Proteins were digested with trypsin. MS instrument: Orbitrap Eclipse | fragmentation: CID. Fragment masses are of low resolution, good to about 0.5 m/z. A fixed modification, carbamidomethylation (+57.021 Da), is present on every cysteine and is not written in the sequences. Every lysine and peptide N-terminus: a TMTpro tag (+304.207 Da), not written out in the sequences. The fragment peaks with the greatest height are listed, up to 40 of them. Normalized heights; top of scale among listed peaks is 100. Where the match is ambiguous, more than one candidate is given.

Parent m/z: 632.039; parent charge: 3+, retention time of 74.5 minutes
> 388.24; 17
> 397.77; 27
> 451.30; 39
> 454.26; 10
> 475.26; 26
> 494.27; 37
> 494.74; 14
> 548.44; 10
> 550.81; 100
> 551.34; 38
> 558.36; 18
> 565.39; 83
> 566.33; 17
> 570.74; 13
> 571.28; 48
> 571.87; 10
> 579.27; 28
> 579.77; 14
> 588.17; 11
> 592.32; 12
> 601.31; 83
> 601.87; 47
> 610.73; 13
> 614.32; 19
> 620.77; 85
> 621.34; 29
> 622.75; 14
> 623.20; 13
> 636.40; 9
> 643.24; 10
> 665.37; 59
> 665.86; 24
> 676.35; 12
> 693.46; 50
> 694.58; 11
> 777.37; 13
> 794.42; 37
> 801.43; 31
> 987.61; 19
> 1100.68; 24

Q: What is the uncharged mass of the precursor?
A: The expression (m/z − 1.00728) × 3 evaluates to 1893.095 Da.

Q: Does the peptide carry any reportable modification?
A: Negative.

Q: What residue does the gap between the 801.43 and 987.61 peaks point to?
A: Delta = 186.18; match: tryptophan (W) (residue mass 186.08).

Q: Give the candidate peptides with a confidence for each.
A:
1) VAPGTAWITGANK	very strong

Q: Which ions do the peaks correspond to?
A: b8++ (550.81), b10-H2O++ (620.77), y2 (565.39), b9++ (601.31), b11++ (665.37), y4 (693.46), y1 (451.30), y5 (794.42), b7++ (494.27), b6 (801.43), y5++ (397.77), b2 (475.26), b8 (1100.68), b7 (987.61), y2 iso1 (566.33), b9-H2O++ (592.32), y4-NH3 (676.35), y4 iso1 (694.58), y6++ (454.26), y2-NH3 (548.44), y3 (636.40)